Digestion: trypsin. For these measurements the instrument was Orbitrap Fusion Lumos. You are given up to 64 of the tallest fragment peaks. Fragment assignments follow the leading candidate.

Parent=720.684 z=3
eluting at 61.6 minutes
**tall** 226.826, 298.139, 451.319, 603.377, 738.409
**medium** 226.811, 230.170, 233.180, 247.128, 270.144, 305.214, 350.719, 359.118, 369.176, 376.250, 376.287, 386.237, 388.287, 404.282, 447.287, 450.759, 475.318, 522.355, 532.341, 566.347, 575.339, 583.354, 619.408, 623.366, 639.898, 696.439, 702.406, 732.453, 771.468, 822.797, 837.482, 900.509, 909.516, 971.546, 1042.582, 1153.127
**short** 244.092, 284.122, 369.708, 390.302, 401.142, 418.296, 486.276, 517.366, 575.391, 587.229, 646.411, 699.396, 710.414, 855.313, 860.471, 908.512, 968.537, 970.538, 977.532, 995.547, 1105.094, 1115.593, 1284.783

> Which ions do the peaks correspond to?
247.128 y2
298.139 int(PAQ(+0.98))
305.214 tag ion
359.118 int(DNE)
369.176 int(APAQ(+0.98))
376.287 a1
401.142 int(GNND)
404.282 b1
475.318 b2
532.341 b3
587.229 y5-H2O
603.377 b4
771.468 b6
900.509 b7
971.546 b8
1042.582 b9

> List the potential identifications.
(+304.21)-VAGAPAQ(+0.98)AAGNNDLDNELD
Probability correct: 0.99
Other contenders: nothing close

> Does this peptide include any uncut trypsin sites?
Missed sites: 0.